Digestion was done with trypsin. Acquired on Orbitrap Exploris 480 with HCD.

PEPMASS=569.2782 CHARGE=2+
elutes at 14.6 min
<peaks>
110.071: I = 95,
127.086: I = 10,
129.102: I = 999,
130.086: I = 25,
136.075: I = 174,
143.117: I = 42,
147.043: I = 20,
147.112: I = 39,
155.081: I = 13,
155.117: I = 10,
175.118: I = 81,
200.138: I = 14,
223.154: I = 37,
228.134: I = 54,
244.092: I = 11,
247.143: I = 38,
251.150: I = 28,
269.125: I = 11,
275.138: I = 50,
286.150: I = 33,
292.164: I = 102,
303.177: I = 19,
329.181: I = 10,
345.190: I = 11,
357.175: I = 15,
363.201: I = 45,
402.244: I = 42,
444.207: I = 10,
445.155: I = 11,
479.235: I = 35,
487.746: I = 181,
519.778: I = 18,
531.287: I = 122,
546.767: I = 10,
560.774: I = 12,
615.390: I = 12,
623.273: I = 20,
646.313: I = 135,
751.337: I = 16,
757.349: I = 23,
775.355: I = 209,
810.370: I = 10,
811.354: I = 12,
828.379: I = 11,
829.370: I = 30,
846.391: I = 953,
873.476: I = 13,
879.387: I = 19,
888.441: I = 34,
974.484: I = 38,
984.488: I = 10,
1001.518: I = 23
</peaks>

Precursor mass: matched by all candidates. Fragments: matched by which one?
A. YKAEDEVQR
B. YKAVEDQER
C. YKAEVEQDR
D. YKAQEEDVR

A
Matched b and y ions stand at 11 for A, 7 for B, 8 for C and 7 for D.

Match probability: 99%
Fragment assignments:
m/z 846.391: y7+
m/z 775.355: y6+
m/z 487.746: y8++
m/z 136.075: imm(Y)
m/z 646.313: y5+
m/z 531.287: y4+
m/z 292.164: b2+
m/z 175.118: y1+
m/z 228.134: int VQ
m/z 275.138: b2-NH3+
m/z 363.201: b3+
m/z 402.244: y3+
m/z 974.484: y8+
m/z 479.235: y8-NH3++
m/z 286.150: y2-NH3+
m/z 829.370: y7-NH3+
m/z 757.349: y6-H2O+
m/z 303.177: y2+
m/z 357.175: int EVQ
m/z 200.138: int KA
m/z 445.155: int AEDE
m/z 345.190: b3-H2O+
m/z 828.379: y7-H2O+
m/z 444.207: int KAED
m/z 329.181: int KAE